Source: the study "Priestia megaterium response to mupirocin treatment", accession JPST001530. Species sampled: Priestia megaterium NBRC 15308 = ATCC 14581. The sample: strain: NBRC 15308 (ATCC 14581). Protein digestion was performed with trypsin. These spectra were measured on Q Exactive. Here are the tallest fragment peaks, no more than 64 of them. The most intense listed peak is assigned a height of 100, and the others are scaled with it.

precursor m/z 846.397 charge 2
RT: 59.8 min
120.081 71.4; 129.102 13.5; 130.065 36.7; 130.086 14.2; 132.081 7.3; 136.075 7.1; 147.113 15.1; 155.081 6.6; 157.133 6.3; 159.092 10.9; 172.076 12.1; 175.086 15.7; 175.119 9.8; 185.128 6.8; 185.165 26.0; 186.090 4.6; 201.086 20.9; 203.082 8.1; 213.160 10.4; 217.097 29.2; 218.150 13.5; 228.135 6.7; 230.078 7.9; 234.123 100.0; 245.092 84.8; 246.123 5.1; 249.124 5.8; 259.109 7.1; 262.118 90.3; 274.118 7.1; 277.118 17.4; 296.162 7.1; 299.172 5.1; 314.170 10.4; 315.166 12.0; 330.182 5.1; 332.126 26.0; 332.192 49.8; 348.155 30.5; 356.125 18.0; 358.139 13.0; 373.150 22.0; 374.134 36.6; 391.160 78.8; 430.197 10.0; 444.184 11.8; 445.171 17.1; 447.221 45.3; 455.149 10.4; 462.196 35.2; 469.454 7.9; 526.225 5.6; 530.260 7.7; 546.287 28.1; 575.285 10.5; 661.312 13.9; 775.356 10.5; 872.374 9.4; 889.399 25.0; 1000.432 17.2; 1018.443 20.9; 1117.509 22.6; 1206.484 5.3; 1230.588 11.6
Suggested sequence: NFEALVENNDVDNAK, probability 99%
Elemental formula: C71H110N20O28
Monoisotopic mass: 1690.7798 Da
Backbone bonds with an ion: 13 of 14
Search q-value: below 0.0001
Source protein: Small ribosomal subunit protein bS20 (rpsT, A0A0B6AMC6)
Peak identities: 234.123 (a2); 262.118 (b2); 245.092 (b2-17); 391.160 (b3); 120.081 (Imm-F); 332.192 (y3); 447.221 (y4); 374.134 (b3-17); 462.196 (b4); 348.155 (int. FEA); 546.287 (y5); 185.165 (int. LV-28); 889.399 (y8); 1117.509 (y10); 373.150 (b3-18); 201.086 (int. EA); 1018.443 (y9); 277.118 (int. FE); 1000.432 (y9-18); 445.171 (b4-17); 147.113 (y1); 130.086 (y1-17); 661.312 (y6); 218.150 (y2); 129.102 (y1-18); 315.166 (y3-17); 444.184 (b4-18); 1230.588 (y11); 775.356 (y7); 575.285 (b5); 213.160 (int. LV); 314.170 (int. EAL); 872.374 (y8-17); 230.078 (int. ND); 296.162 (int. EAL-18); 259.109 (int. FE-18); 185.128 (int. AL); 157.133 (int. AL-28); 249.124 (int. FE-28)